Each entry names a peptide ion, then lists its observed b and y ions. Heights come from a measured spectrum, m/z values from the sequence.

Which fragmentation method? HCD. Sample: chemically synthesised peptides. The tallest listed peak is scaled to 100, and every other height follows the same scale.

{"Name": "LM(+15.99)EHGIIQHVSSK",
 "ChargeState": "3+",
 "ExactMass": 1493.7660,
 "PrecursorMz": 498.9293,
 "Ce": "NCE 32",
 "peaks": [[147.113, 36, "y1"], [234.145, 29, "y2"], [261.127, 29, "b2"], [264.118, 5, "b4++"], [279.156, 36, "y5++"], [292.628, 8, "b5++"], [321.177, 99, "y3"], [343.185, 5, "y6++"], [349.171, 13, "b6++"], [390.169, 9, "b3"], [399.727, 15, "y7++"], [405.713, 9, "b7++"], [420.245, 70, "y4"], [469.742, 8, "b8++"], [484.780, 31, "y9++"], [527.228, 8, "b4"], [538.271, 49, "b9++"], [553.309, 100, "y10++"], [557.304, 89, "y5"], [584.250, 34, "b5"], [587.805, 14, "b10++"], [617.831, 46, "y11++"], [631.322, 7, "b11++"], [674.838, 6, "b12++"], [685.363, 48, "y6"], [691.348, 55, "y12++"], [697.334, 77, "b6"], [798.447, 48, "y7"], [810.418, 38, "b7"], [911.531, 8, "y8"], [938.476, 46, "b8"], [968.552, 44, "y9"]]}

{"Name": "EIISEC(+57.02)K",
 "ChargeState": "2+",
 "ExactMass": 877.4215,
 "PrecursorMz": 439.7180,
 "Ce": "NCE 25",
 "peaks": [[147.113, 3, "y1"], [243.134, 17, "b2"], [262.113, 1, "y4++"], [307.143, 21, "y2"], [318.655, 26, "y5++"], [356.218, 1, "b3"], [436.186, 13, "y3"], [523.218, 100, "y4"], [636.302, 61, "y5"]]}

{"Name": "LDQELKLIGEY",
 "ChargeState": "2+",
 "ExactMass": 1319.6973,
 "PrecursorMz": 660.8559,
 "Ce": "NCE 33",
 "peaks": [[182.081, 100, "y1"], [229.118, 24, "b2"], [311.124, 4, "y2"], [357.177, 18, "b3"], [368.145, 14, "y3"], [481.229, 7, "y4"], [486.219, 35, "b4"], [546.800, 2, "y9++"], [594.313, 4, "y5"], [599.304, 22, "b5"], [722.408, 24, "y6"], [727.398, 17, "b6"], [835.492, 22, "y7"], [840.483, 46, "b7"], [953.567, 20, "b8"], [964.535, 15, "y8"], [1010.588, 7, "b9"], [1092.594, 4, "y9"], [1139.631, 6, "b10"], [1207.620, 7, "y10"]]}

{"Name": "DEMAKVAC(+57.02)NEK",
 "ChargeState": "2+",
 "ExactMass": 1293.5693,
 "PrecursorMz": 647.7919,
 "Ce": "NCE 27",
 "peaks": [[147.113, 23, "y1"], [245.077, 90, "b2"], [276.155, 8, "y2"], [373.181, 4, "b7++"], [376.117, 69, "b3"], [390.198, 10, "y3"], [424.718, 13, "y7++"], [447.154, 45, "b4"], [460.237, 27, "y8++"], [525.757, 96, "y9++"], [550.229, 25, "y4"], [574.739, 4, "b10++"], [575.249, 11, "b5"], [590.278, 72, "y10++"], [621.266, 87, "y5"], [674.318, 35, "b6"], [720.334, 100, "y6"], [745.355, 14, "b7"], [848.429, 57, "y7"], [905.386, 6, "b8"], [919.467, 46, "y8"], [1019.428, 5, "b9"], [1050.507, 16, "y9"], [1148.471, 10, "b10"]]}

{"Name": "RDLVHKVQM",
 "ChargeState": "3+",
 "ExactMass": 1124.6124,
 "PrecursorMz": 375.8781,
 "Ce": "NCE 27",
 "peaks": [[150.058, 50, "y1"], [272.135, 45, "b2"], [278.117, 4, "y2"], [321.673, 24, "y5++"], [375.224, 61, "b6++"], [377.185, 3, "y3"], [385.219, 100, "b3"], [424.759, 49, "b7++"], [484.288, 70, "b4"], [488.788, 25, "b8++"], [505.280, 18, "y4"], [621.347, 42, "b5"], [642.339, 23, "y5"], [749.442, 6, "b6"]]}

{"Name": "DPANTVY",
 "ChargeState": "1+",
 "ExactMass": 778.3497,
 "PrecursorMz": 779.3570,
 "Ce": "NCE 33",
 "peaks": [[213.087, 51, "b2"], [281.150, 12, "y2"], [284.124, 67, "b3"], [398.167, 66, "b4"], [499.215, 100, "b5"], [598.283, 29, "b6"]]}

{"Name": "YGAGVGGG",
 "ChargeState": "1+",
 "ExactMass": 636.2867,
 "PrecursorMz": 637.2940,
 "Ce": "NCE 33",
 "peaks": [[133.061, 6, "y2"], [190.082, 55, "y3"], [221.092, 36, "b2"], [289.151, 22, "y4"], [292.129, 28, "b3"], [346.172, 64, "y5"], [349.151, 100, "b4"], [417.209, 16, "y6"], [448.219, 36, "b5"], [474.231, 10, "y7"], [505.241, 7, "b6"]]}

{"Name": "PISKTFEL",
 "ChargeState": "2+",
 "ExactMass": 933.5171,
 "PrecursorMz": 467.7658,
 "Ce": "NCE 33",
 "peaks": [[132.102, 41, "y1"], [211.144, 33, "b2"], [261.145, 10, "y2"], [298.176, 11, "b3"], [319.181, 2, "y5++"], [337.697, 5, "b6++"], [402.219, 12, "b7++"], [408.213, 5, "y3"], [426.271, 9, "b4"], [509.261, 4, "y4"], [527.319, 9, "b5"], [637.356, 13, "y5"], [674.387, 8, "b6"], [724.388, 100, "y6"], [803.430, 13, "b7"], [837.472, 40, "y7"]]}

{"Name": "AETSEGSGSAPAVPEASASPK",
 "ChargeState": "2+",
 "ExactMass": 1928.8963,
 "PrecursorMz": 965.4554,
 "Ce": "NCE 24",
 "peaks": [[201.087, 3, "b2"], [244.166, 7, "y2"], [302.135, 3, "b3"], [331.198, 5, "y3"], [389.167, 2, "b4"], [402.235, 2, "y4"], [489.267, 4, "y5"], [518.209, 6, "b5"], [560.304, 4, "y6"], [575.231, 3, "b6"], [662.263, 6, "b7"], [719.284, 4, "b8"], [771.376, 3, "y17++"], [786.399, 88, "y8"], [806.316, 10, "b9"], [814.892, 3, "y18++"], [865.416, 3, "y19++"], [877.353, 20, "b10"], [885.468, 7, "y9"], [1045.443, 4, "b12"], [1053.557, 100, "y11"], [1124.595, 19, "y12"], [1144.512, 16, "b13"], [1211.627, 10, "y13"], [1268.648, 18, "y14"], [1355.680, 8, "y15"], [1412.702, 15, "y16"], [1541.744, 2, "y17"], [1686.745, 1, "b19"]]}

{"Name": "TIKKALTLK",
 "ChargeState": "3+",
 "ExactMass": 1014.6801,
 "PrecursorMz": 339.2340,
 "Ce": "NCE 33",
 "peaks": [[147.113, 100, "y1"], [215.139, 15, "b2"], [260.197, 47, "y2"], [328.229, 9, "b6++"], [337.234, 4, "y6++"], [343.234, 4, "b3"], [361.245, 50, "y3"], [401.281, 22, "y7++"], [457.823, 6, "y8++"], [471.329, 4, "b4"], [474.329, 22, "y4"], [542.366, 23, "b5"], [545.366, 57, "y5"], [655.450, 25, "b6"], [673.461, 69, "y6"], [801.556, 13, "y7"]]}